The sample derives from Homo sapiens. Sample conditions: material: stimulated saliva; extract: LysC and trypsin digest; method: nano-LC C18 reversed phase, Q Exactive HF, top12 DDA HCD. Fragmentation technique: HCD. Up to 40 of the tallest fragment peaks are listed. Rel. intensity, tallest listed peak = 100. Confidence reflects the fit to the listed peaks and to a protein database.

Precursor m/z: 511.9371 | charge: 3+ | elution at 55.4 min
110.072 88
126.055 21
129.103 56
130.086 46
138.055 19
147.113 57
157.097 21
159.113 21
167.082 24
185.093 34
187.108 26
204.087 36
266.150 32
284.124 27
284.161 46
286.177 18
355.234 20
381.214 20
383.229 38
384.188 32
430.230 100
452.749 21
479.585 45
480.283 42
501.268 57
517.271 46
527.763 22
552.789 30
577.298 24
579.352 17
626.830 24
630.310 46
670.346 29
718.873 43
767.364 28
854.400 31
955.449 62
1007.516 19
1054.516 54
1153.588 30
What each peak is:
| m/z | ion |
|---|---|
| 110.07 | immonium H |
| 129.10 | y1-H2O |
| 130.09 | y1-NH3 |
| 147.11 | y1 |
| 157.10 | internal PS-CO |
| 159.11 | internal SV-CO |
| 167.08 | internal PS-H2O |
| 185.09 | internal PS |
| 187.11 | internal SV |
| 266.15 | internal PSV-H2O |
| 284.12 | internal PGE |
| 284.16 | internal PSV |
| 286.18 | internal SVV |
| 381.21 | b4 |
| 383.23 | internal PSVV |
| 384.19 | y7²⁺ |
| 430.23 | y4 |
| 452.75 | b9²⁺ |
| 479.59 | y14³⁺ |
| 480.28 | b5 |
| 501.27 | y5 |
| 517.27 | b10²⁺ |
| 527.76 | y10²⁺ |
| 552.79 | b11²⁺ |
| 577.30 | y11²⁺ |
| 579.35 | b6 |
| 626.83 | y12²⁺ |
| 630.31 | y6 |
| 670.35 | y13²⁺ |
| 718.87 | y14²⁺ |
| 767.36 | y7 |
| 854.40 | y8 |
| 955.45 | y9 |
| 1054.52 | y10 |
| 1153.59 | y11 |
Assignment: PPSVVVTSHQ[Deamidated]APGEK
Probability correct: 0.99
Modified residues: deamidation on Q10
Monoisotopic mass: 1532.7835 Da
Precursor mass error: +3.9 ppm
Source protein: Zinc-alpha-2-glycoprotein (AZGP1, P25311)
Protein's organism: Homo sapiens
Observed mass: 1532.789 Da